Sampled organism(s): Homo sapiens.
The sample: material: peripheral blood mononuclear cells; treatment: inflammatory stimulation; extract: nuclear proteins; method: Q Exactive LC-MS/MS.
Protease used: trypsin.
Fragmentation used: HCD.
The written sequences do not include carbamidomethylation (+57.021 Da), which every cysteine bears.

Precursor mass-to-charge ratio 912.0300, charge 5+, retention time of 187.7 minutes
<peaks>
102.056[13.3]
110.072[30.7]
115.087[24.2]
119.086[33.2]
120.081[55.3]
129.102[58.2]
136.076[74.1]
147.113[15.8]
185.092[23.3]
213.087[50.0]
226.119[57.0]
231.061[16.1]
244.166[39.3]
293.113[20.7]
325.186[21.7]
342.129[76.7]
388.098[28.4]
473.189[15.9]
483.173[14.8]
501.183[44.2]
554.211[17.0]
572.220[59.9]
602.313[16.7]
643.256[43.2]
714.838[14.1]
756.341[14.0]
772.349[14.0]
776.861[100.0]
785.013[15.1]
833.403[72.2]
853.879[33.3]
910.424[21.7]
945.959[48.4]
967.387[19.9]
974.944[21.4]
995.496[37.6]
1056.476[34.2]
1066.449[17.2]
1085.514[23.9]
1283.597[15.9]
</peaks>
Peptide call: SAAGLHFQDRQPEDIPQVPDEIYELYDDVEPRDDSSPSPK picked at isotope +1 - 0.90
Modified residues: none; Calculated mass: 4554.1099 Da; Explained intensity: 73%; Backbone bonds with an ion: 14 of 39; Precursor neutral mass: 4555.114 Da (M+1 peak)
Peak annotations:
147.113,y1
244.166,y2
602.313,y6
1085.514,y10
714.838,y13²⁺
772.349,y14²⁺
853.879,y15²⁺
910.424,y16²⁺
974.944,y17²⁺
1056.476,y18²⁺
776.861,b14²⁺
833.403,b15²⁺
945.959,b17²⁺
995.496,b18²⁺
129.102,y1-H2O
185.092,int(SP)
213.087,int(PD)
226.119,int(QP)
231.061,int(DD)
293.113,int(YE)
325.186,int(PQV)
342.129,int(PED)
102.056,immonium E
110.072,immonium H
120.081,immonium F
136.076,immonium Y